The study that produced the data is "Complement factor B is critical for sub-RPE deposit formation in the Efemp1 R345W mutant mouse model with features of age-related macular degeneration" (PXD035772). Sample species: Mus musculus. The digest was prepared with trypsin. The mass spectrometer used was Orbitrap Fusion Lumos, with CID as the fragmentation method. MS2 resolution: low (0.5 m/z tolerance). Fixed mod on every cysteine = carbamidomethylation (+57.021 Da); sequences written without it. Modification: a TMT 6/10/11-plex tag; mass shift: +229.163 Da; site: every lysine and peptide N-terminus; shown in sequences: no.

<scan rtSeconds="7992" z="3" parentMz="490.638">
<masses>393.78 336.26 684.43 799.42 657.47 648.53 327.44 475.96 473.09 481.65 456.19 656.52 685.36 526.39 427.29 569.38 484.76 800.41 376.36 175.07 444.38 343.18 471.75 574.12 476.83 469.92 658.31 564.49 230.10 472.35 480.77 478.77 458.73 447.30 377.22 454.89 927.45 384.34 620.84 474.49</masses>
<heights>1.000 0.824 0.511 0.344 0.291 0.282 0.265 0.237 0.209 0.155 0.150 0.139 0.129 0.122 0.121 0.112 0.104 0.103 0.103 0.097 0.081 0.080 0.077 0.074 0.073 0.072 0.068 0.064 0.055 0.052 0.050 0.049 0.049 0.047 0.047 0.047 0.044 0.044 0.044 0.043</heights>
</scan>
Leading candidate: LLIDDQVLRR, almost certain
Modified residues: only the fixed ones; Theoretical neutral mass: 1468.8929 Da; Backbone bonds with an ion: 8 of 9; From protein: Laminin subunit alpha-3 (Lama3, Q61789); Residues: 2858-2867; Protein's organism: Mus musculus; Neutral mass: 1468.892 Da
What each peak is:
mz,ion
175.07,y1
336.26,y5(2+)
343.18,b1
393.78,y6(2+)
427.29,y3-NH3
444.38,y3
456.19,b2
484.76,p-H2O(3+)
526.39,y4-NH3
564.49,y9(2+)
569.38,b3
648.53,b9(2+)
684.43,b4
685.36,b4 isotope
799.42,b5
800.41,b5 isotope
927.45,b6